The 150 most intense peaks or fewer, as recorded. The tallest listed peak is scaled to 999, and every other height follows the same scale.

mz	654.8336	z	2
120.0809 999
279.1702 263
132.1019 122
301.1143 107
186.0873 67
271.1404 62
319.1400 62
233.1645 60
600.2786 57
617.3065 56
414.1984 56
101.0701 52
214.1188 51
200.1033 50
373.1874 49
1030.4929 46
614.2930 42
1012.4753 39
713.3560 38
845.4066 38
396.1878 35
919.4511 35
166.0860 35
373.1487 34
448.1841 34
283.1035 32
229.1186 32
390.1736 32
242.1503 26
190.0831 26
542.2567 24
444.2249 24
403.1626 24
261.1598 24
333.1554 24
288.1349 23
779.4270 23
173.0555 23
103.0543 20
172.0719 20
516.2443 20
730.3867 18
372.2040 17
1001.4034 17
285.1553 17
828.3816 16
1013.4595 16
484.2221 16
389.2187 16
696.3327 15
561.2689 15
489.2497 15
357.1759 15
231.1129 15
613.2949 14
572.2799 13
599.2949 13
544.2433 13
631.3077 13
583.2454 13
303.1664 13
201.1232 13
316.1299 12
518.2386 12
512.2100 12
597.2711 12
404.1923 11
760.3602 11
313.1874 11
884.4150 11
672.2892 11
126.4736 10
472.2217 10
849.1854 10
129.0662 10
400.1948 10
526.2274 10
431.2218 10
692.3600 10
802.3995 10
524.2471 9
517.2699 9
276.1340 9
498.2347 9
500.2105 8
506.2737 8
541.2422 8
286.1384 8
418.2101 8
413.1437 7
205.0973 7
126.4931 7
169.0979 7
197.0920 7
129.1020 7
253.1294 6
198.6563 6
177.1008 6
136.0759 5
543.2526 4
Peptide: VNGFAQLDGQFL (prob. 99%)
Formula: C60H89N15O18; Precursor mass error: +1.3 ppm; Cleavages seen: 9 of 11; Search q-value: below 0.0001; Taxon: Sordaria macrospora; Measured neutral mass: 1307.653 Da; Residues the ladder does not order: V1-N2, G9-Q10
Ions assigned:
132.1019 → y1+
279.1702 → y2+
692.3600 → y6+
214.1188 → b2+
271.1404 → b3+
418.2101 → b4+
489.2497 → b5+
617.3065 → b6+
730.3867 → b7+
845.4066 → b8+
1030.4929 → b10+
261.1598 → y2-H2O+
389.2187 → y3-H2O+
561.2689 → y5-H2O+
802.3995 → y7-H2O+
197.0920 → b2-NH3+
253.1294 → b3-H2O+
400.1948 → b4-H2O+
472.2217 → b5-NH3+
599.2949 → b6-H2O+
600.2786 → b6-NH3+
713.3560 → b7-NH3+
828.3816 → b8-NH3+
884.4150 → b9-H2O+
1012.4753 → b10-H2O+
1013.4595 → b10-NH3+
172.0719 → internal NG
173.0555 → internal DG
177.1008 → internal GF-CO
186.0873 → internal GQ
200.1033 → internal AQ
201.1232 → internal LD-CO
205.0973 → internal GF
229.1186 → internal LD
242.1503 → internal QL
276.1340 → internal QF
286.1384 → internal LDG
301.1143 → internal DGQ
313.1874 → internal AQL
319.1400 → internal NGF
333.1554 → internal GQF
357.1759 → internal QLD
404.1923 → internal GFAQ
414.1984 → internal QLDG
448.1841 → internal DGQF
101.0701 → imm(Q)
120.0809 → imm(F)

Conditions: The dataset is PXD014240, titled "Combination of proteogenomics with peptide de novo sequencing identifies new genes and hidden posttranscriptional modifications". The origin of the sample is Sordaria macrospora. Recorded for this sample: strain: R19027 (wild type); genotype: wild type; genome: PRJNA391581; material: mycelium; time: 7 days; medium: BMM liquid medium; method: trypsin digestion, pH 8. Proteolytic enzyme: trypsin.